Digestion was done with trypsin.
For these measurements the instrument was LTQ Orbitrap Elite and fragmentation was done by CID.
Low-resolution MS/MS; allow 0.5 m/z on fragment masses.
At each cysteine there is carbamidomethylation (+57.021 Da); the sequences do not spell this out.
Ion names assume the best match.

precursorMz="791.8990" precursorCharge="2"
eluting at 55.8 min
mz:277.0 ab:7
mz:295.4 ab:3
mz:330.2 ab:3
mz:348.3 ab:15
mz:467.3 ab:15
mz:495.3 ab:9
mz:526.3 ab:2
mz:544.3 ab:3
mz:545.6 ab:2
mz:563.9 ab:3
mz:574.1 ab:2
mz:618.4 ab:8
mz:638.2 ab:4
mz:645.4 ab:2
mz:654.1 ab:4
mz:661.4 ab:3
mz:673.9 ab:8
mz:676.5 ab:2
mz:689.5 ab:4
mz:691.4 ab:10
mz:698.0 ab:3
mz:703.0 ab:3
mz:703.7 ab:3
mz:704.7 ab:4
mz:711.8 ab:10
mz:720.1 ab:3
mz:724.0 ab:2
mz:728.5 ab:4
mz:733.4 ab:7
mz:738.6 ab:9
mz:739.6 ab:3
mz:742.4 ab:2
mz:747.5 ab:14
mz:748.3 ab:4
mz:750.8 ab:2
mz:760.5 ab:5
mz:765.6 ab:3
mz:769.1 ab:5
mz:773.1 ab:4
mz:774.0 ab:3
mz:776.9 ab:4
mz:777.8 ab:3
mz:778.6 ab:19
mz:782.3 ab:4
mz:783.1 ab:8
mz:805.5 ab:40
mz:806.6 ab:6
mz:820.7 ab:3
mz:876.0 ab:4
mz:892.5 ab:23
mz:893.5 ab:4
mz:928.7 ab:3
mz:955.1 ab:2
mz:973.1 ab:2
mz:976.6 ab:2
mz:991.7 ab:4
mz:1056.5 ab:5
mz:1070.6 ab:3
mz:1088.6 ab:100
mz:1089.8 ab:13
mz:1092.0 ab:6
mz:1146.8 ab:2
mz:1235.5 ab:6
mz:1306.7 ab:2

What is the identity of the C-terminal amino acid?
Alanine, A.

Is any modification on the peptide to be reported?
No modification to report.

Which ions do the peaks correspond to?
805.5: y8, 892.5: y9 +S, 1088.6: y11 +PV, 618.4: y12 2+ +F, 1306.7: y13 +A, 277.0: b2 +FE, 348.3: b3 +A, 495.3: b4 +F, 691.4: b6 +PV, 778.6: b7 +S, 711.8: b13 2+, 747.5: b14 2+ +A, 1070.6: y11-H2O, 330.2: b3-H2O, 760.5: b7-H2O, 738.6: b14-H2O 2+, 467.3: a4, 806.6: y8 isotope, 893.5: y9 isotope, 1089.8: y11 isotope

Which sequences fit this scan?
FEAFPVSPPEHIAAA
Conf.: firm, 99%